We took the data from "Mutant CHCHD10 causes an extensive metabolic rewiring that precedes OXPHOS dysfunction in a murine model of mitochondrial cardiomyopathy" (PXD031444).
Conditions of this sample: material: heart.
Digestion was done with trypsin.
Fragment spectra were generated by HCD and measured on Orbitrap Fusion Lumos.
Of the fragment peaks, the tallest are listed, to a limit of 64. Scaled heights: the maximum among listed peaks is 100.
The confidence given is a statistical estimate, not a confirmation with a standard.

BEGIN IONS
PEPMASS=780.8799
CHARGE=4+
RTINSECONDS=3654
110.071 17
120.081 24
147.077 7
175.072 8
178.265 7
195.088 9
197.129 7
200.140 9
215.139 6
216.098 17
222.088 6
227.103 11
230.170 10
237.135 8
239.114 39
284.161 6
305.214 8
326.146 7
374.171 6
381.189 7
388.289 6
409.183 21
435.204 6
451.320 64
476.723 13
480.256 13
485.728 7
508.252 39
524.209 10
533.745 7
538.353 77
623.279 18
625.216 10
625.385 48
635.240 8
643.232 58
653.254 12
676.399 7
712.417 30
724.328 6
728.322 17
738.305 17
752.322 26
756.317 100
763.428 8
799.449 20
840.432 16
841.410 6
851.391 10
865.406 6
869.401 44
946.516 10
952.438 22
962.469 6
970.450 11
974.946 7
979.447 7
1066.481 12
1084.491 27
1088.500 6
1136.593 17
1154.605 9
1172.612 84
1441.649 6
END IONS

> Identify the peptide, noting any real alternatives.
THSDSDILTNIEDPSSHVPEFSSSSK[TMTpro] (0.99)

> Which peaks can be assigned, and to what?
immonium H at 110.071, immonium F at 120.081, int SS-CO at 147.077, int SS at 175.072, int VP at 197.129, int LT at 215.139, int TN at 216.098, int PE at 227.103, int HV at 237.135, b2 at 239.114, whole tag at 305.214, b3 at 326.146, int PEF at 374.171, int PSSH at 409.183, b8 2+ at 435.204, y1 at 451.320, b9-H2O 2+ at 476.723, b9 2+ at 485.728, int PSSHV at 508.252, b10-H2O 2+ at 533.745, y2 at 538.353, b6-H2O at 625.216, y3 at 625.385, b6 at 643.232, y4 at 712.417, a7 at 728.322, b7-H2O at 738.305, b7 at 756.317, y5 at 799.449, y13 2+ at 840.432, a8 at 841.410, b8-H2O at 851.391, b8 at 869.401, y6 at 946.516, b9-H2O at 952.438, y15 2+ at 962.469, b9 at 970.450, b18 2+ at 974.946, b10-H2O at 1066.481, b10 at 1084.491, y8-H2O at 1154.605, y8 at 1172.612, b13 at 1441.649